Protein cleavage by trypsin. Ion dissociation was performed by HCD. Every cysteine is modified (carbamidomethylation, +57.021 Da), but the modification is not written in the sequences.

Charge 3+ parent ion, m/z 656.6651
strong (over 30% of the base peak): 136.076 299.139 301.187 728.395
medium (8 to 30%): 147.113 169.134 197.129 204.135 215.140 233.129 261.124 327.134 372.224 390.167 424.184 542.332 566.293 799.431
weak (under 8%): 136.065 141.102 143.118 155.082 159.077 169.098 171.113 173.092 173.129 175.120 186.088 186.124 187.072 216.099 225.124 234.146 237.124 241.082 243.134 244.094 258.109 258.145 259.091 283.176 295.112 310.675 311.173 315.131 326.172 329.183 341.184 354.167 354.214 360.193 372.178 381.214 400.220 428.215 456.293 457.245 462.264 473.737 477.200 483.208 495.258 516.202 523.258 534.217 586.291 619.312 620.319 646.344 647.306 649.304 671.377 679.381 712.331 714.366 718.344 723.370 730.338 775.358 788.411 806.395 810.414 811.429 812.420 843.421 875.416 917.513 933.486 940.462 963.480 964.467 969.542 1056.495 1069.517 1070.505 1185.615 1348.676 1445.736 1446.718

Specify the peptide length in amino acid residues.
Peptide length = 19 residues.

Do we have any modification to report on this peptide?
No, nothing to report.

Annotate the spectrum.
Y immonium (136.076), int. AP-CO (141.102), int. GL-CO (143.118), y1 (147.113), int. PG (155.082), int. GE-CO (159.077), int. AP (169.098), int. PV-CO (169.134), int. GL (171.113), y2-H2O (186.124), int. GE (187.072), int. PV (197.129), y2 (204.135), int. YP-CO (233.129), int. GEG (244.094), int. AGE (258.109), int. SGL (258.145), int. YP (261.124), y3-H2O (283.176), a2 (299.139), y3 (301.187), int. AGEG (315.131), b2 (327.134), int. SGLA (329.183), y4-H2O (354.214), int. YPV (360.193), y4 (372.224), int. PYE (390.167), y9++ (400.220), b3 (424.184), int. YPVP (457.245), int. PYES (477.200), a4 (495.258), b4 (523.258), y6 (542.332), int. PVPYE (586.291), int. PYESGL (647.306), y7 (671.377), y15-H2O++ (714.366), y15++ (723.370), y8 (728.395), y9 (799.431), y17-H2O++ (812.420), y11 (969.542), y13 (1185.615), y14 (1348.676), y15 (1445.736)

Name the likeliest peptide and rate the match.
YYPVPYESGLAGEGLAPGK
Confidence in the match: 0.99

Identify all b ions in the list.
b2, b3 and b4.

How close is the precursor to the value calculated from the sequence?
The deviation from the calculated m/z of 656.6632 is +3.0 ppm.